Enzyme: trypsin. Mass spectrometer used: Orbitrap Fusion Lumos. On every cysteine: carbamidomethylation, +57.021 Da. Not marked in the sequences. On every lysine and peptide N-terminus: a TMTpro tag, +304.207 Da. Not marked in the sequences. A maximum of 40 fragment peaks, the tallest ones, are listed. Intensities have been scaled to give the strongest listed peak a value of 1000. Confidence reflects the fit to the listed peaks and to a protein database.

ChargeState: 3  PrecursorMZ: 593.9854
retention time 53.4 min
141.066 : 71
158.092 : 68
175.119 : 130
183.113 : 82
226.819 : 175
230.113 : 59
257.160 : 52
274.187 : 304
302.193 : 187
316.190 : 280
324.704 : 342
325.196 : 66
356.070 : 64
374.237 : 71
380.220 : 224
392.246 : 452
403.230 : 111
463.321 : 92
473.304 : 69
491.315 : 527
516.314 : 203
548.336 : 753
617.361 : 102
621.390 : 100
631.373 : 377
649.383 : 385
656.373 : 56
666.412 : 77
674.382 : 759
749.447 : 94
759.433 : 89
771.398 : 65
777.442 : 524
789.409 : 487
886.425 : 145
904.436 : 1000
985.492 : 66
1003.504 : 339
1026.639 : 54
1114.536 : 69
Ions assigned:
- y1, 175.119
- y2, 274.187
- y3, 403.230
- y4, 516.314
- y5, 617.361
- y6, 674.382
- y7, 789.409
- y8, 904.436
- y9, 1003.504
- b1, 392.246
- b2, 491.315
- b3, 548.336
- b4, 649.383
- b5, 777.442
- y1-17, 158.092
- y2-17, 257.160
- y6-18, 656.373
- y7-18, 771.398
- y8-18, 886.425
- y9-18, 985.492
- y10-17, 1114.536
- b2-18, 473.304
- b4-18, 631.373
- b5-18, 759.433
- a2, 463.321
- a4, 621.390
- a5, 749.447
- int(TQ), 230.113
Interpretation: SVGTQVDDGTLEVR (high, 99%)
Modified residues: only the fixed ones
Calculated mass: 1778.9335 Da
Precursor mass error: +0.5 ppm
Cleavages seen: 13 of 13
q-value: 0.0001